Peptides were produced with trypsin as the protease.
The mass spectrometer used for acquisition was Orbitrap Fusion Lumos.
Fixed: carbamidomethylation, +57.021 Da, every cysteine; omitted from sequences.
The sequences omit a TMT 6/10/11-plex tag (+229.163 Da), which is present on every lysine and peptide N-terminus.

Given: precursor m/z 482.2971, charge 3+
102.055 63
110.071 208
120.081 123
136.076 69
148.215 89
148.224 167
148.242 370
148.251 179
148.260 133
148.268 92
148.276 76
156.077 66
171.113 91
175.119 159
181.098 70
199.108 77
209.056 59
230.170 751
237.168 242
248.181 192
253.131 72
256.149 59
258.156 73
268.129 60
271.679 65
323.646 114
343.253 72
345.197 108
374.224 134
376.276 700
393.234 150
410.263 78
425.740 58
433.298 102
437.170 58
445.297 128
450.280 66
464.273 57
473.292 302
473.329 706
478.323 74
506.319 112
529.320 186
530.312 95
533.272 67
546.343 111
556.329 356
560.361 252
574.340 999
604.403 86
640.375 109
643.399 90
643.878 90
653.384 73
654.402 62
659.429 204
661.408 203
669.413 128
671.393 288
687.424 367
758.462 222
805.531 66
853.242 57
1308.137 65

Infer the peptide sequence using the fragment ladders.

The precursor has m/z 482.2971 and charge 3+, which gives a neutral mass of 1443.869 Da.

The y series is read from the C-terminus and starts from water plus a proton (19.018):
y1 376.276: +357.258 = K(+229.16)
y2 473.329: +97.053 = P
y3 560.361: +87.032 = S
y4 661.408: +101.047 = T
y5 758.462: +97.054 = P
From the end of the y ladder to the whole peptide (MH+): 686.41 = a gap, left open

b-ion ladder, read starting at the N-terminus, from a single proton (1.007):
b2 374.224: +373.217 = possibly G + S, after taking off the terminal +229.16
b3 473.292: +99.068 = V
b4 574.340: +101.048 = T
b5 687.424: +113.084 = L/I

That gives <gap 373.217>VTLPTSPK; these steps do not settle the rest. L stands for leucine or isoleucine, which have the same mass.

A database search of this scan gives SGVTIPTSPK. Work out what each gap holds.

373.217: (tmt)-SG, 373.216 by calculation
Peptide mass: 1443.870 Da (calculated).

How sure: very high
Fragment annotation:
376.28,y1
473.33,y2
237.17,y2(2+)
560.36,y3
661.41,y4
758.46,y5
374.22,b2
473.29,b3
574.34,b4
687.42,b5
271.68,y3-18(2+)
643.40,y4-18
556.33,b4-18
669.41,b5-18
445.30,a3
546.34,a4
659.43,a5
171.11,PT-28 internal
181.10,PT-18 internal
199.11,PT internal
230.17,cleaved tag